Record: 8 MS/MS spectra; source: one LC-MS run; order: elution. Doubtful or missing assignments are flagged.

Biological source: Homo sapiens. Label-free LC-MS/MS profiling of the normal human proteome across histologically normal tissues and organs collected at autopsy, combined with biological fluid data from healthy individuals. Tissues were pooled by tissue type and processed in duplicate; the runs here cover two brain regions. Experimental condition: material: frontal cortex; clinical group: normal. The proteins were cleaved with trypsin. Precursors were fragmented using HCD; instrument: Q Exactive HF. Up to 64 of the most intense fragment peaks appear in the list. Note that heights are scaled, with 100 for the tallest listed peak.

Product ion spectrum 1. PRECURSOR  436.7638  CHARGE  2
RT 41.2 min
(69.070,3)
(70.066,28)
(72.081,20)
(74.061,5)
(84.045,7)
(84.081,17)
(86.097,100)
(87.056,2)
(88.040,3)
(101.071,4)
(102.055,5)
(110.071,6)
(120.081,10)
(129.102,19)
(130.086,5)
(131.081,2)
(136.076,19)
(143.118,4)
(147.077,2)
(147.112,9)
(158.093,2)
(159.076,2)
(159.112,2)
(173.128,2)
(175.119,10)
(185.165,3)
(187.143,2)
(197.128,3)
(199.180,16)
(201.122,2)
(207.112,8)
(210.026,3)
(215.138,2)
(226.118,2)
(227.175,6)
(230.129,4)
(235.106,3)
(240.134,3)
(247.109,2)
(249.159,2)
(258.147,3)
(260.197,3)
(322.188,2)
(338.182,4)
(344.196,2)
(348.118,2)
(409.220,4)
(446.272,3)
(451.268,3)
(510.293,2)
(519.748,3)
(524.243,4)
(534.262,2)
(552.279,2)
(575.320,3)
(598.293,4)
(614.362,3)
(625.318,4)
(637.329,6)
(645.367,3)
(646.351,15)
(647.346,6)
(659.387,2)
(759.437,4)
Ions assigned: 175.12 y1, 446.27 y4, 575.32 y5, 646.35 y6, 759.44 y7, 227.18 b2, 158.09 y1-NH3, 199.18 a2, 74.06 imm. T, 84.05 imm. E-H2O, 86.10 imm. L/I, 102.06 imm. E
Peptide candidates:
1) ILAELTGR - 0.80

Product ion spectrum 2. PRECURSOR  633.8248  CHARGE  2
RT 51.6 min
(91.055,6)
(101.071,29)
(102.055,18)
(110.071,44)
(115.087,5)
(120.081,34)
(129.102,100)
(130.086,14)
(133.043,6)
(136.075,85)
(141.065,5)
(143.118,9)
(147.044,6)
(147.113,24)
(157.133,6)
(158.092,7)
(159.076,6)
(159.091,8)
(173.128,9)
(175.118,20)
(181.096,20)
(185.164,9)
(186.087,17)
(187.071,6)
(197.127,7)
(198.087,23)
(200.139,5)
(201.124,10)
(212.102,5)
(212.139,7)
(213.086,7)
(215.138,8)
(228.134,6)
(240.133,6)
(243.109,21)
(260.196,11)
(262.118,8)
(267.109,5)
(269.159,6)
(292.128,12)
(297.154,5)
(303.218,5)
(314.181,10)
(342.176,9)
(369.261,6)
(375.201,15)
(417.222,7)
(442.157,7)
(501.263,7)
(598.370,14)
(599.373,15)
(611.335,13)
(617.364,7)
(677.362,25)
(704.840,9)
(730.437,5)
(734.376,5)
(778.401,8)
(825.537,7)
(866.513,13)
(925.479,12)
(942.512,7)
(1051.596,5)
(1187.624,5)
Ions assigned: 147.11 y1, 677.36 y7, 778.40 y8, 925.48 y9, 186.09 b2, 243.11 b3, 342.18 b4, 129.10 y1-H2O, 130.09 y1-NH3, 101.07 a1, 158.09 a2, 314.18 a4, 297.15 internal-PGAA, 120.08 imm. F
Peptide candidates:
1) (+57.02)-AGGVFTPGAAFSK - 0.70

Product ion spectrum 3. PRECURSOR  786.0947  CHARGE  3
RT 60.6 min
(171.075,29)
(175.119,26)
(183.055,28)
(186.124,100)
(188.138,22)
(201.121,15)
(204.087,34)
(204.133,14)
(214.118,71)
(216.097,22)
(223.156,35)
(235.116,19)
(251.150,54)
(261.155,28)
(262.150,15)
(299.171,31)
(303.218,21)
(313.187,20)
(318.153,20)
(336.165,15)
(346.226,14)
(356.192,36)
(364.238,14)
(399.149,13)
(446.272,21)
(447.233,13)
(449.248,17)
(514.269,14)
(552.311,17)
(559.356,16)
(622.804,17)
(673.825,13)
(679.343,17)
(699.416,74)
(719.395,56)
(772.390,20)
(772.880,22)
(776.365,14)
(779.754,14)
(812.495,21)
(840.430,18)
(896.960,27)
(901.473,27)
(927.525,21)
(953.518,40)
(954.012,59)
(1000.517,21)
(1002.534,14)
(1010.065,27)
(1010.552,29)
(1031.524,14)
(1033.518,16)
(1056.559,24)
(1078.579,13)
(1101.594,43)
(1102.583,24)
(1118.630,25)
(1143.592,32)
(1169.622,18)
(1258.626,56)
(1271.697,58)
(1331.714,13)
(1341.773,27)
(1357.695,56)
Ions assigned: 261.16 y2, 447.23 y3, 1331.71 y10, 840.43 y14^2, 896.96 y15^2, 953.52 y16^2, 1078.58 y18^2, 336.17 b3, 449.25 b4, 318.15 b3-H2O, 779.75 precursor-NH3^3, 954.01 y16^2 M+1
Peptide candidates:
1) TPHLILSSSSQRPVIYQWNK selected as M+2 - 0.90
Backbone bonds with an ion: 8 of 19

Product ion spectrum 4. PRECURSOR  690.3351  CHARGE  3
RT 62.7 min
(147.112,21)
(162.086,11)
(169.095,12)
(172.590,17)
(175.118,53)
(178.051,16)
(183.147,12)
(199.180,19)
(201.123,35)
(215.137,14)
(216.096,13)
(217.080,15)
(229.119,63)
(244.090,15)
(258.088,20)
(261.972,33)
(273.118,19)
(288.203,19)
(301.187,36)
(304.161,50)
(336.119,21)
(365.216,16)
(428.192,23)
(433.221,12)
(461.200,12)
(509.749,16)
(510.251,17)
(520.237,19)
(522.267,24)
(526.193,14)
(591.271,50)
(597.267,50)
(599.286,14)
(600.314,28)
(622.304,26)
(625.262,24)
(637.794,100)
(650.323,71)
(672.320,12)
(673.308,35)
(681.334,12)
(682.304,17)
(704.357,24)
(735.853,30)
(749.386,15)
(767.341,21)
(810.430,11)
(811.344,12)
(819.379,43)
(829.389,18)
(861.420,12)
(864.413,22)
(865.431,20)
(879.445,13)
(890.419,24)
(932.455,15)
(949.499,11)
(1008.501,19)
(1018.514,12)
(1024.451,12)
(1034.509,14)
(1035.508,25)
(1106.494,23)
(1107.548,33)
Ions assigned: 175.12 y1, 304.16 y2, 520.24 y4, 591.27 y5, 704.36 y6, 819.38 y7, 890.42 y8, 1106.49 y10, 735.85 y14^2, 229.12 b2, 599.29 b5, 201.12 a2, 365.22 internal-PPAV, 622.30 internal-PC(+57.02)PPAV
Peptide candidates:
1) VEIPC(+57.02)PPAVSEADLATDER - 0.99
Backbone bonds with an ion: 10 of 18

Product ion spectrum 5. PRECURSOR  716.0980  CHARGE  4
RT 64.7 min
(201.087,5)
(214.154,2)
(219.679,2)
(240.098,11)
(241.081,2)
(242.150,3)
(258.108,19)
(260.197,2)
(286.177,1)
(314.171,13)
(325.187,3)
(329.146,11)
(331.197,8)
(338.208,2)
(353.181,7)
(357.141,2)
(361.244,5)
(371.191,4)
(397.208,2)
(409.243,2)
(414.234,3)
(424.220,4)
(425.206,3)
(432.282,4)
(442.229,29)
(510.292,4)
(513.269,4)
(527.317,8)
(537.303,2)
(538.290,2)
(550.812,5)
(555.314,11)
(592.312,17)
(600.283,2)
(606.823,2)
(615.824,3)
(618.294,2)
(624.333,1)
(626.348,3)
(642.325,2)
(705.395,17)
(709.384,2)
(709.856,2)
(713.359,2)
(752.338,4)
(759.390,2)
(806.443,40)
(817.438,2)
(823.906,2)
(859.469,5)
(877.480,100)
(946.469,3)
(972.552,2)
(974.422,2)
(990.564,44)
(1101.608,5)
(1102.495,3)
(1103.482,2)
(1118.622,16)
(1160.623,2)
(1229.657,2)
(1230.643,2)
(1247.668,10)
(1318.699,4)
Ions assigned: 817.44 y8, 946.47 y9, 1160.62 y11, 709.86 y13^2, 759.39 y14^2, 823.91 y15^2, 974.42 b8, 1102.50 b9
Peptide candidates:
1) YTSHVQEEQIEVEETIEAAKAEEAK - 0.85
Backbone bonds with an ion: 8 of 24

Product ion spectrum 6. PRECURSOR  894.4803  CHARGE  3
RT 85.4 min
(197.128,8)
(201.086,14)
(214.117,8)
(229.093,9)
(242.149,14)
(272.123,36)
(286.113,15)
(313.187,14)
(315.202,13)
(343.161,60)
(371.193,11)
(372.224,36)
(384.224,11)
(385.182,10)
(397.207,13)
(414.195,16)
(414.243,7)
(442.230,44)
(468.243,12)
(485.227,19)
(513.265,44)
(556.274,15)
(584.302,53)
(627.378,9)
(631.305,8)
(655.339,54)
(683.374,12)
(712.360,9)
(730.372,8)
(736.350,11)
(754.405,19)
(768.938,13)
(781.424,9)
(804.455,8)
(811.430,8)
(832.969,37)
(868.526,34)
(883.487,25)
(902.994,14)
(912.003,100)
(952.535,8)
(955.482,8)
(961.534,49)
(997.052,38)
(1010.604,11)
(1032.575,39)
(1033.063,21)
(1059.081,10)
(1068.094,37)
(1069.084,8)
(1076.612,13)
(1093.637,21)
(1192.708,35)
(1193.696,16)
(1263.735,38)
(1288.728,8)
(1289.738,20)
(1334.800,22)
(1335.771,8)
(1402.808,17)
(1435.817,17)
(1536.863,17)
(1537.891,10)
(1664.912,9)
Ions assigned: none made
Peptide candidates: no reliable match

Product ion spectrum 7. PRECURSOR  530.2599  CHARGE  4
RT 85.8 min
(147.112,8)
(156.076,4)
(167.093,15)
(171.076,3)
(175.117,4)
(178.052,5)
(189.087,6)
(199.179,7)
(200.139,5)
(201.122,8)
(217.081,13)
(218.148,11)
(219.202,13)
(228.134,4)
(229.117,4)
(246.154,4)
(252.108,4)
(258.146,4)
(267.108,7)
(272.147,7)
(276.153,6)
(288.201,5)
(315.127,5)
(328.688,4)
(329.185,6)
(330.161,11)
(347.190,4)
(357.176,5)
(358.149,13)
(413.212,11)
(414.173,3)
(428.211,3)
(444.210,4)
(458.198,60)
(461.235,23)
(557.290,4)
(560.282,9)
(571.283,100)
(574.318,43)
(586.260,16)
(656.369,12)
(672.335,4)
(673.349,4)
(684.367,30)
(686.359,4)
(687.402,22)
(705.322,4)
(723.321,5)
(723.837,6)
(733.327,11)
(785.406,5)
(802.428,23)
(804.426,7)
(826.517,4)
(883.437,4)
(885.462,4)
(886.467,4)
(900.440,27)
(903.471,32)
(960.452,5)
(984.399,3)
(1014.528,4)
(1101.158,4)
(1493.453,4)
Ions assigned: 147.11 y1, 276.15 y2, 413.21 y3, 560.28 y4, 358.15 b2, 586.26 b4, 733.33 b5, 960.45 b7, 723.32 b11^2, 258.15 y2-H2O, 167.09 a1, 414.17 internal-FHE
Peptide candidates:
1) (+57.02)-HYLDFINHYANLFHEK - 0.45
2) H(+57.02)YLDFINHYANLFHEK - 0.25
Positional isomers that this scan does not fully resolve.

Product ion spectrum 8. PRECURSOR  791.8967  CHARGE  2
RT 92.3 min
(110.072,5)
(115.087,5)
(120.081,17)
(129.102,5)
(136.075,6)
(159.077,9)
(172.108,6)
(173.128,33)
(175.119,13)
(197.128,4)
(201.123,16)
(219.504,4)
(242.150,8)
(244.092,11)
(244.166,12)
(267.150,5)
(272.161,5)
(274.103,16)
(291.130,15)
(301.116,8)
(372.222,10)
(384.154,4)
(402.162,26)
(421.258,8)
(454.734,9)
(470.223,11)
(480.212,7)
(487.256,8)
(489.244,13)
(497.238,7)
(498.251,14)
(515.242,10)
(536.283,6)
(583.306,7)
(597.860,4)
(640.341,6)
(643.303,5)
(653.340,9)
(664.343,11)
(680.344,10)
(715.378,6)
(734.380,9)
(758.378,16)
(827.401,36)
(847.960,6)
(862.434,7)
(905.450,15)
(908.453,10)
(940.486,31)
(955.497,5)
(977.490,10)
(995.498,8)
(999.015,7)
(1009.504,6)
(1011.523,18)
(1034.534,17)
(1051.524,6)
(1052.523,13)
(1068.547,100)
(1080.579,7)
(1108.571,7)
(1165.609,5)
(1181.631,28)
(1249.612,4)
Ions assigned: 175.12 y1, 421.26 y3, 536.28 y4, 664.34 y5, 827.40 y6, 940.49 y7, 1011.52 y8, 1068.55 y9, 1181.63 y10, 159.08 b2, 274.10 b3, 402.16 b4, 515.24 b5, 643.30 b7, 1051.52 y9-NH3, 384.15 b4-H2O, 497.24 b5-H2O, 242.15 internal-QL, 244.09 internal-DQ, 301.12 internal-GDQ, 120.08 imm. F, 136.08 imm. Y
Peptide candidates:
1) TGDQLGALYQDFVR - 0.99
Backbone bonds with an ion: 11 of 13